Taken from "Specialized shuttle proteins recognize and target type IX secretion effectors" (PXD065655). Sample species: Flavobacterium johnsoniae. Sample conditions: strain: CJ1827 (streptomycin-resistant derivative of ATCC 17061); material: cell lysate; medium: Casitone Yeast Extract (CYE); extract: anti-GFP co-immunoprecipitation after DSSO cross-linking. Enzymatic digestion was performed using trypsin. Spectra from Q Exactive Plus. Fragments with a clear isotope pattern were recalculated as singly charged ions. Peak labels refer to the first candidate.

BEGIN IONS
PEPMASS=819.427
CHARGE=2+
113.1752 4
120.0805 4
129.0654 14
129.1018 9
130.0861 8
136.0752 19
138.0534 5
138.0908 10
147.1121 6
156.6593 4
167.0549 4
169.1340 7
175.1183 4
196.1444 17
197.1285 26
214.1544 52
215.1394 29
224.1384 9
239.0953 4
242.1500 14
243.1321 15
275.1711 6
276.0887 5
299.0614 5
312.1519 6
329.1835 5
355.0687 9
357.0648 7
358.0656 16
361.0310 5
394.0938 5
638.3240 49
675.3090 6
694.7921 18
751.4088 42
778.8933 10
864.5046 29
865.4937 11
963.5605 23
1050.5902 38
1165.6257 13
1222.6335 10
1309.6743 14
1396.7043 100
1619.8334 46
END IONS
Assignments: 175.1183 = y1 | 638.3240 = y6 | 751.4088 = y7 | 963.5605 = y9 | 1050.5902 = y10 | 1165.6257 = y11 | 1222.6335 = y12 | 1309.6743 = y13 | 1396.7043 = y14 | 242.1500 = b2 | 329.1835 = b3 | 224.1384 = b2-H2O | 312.1519 = b3-NH3 | 214.1544 = a2 | 136.0752 = imm Y
Candidate sequences:
  QISSGN[Deamidated]SVIIGTAYAR	near certain, 99%
Chemical formula: C70H116N20O25; Cleavages seen: 9 of 15; Protein match: Carboxypeptidase regulatory-like domain-containing protein (SAMN05444388_104406, A0A1M5N398); Residues: 275-290; Measured neutral mass: 1636.839 Da; Residues the ladder does not order: Q1-I2, V8-I9, G11-A15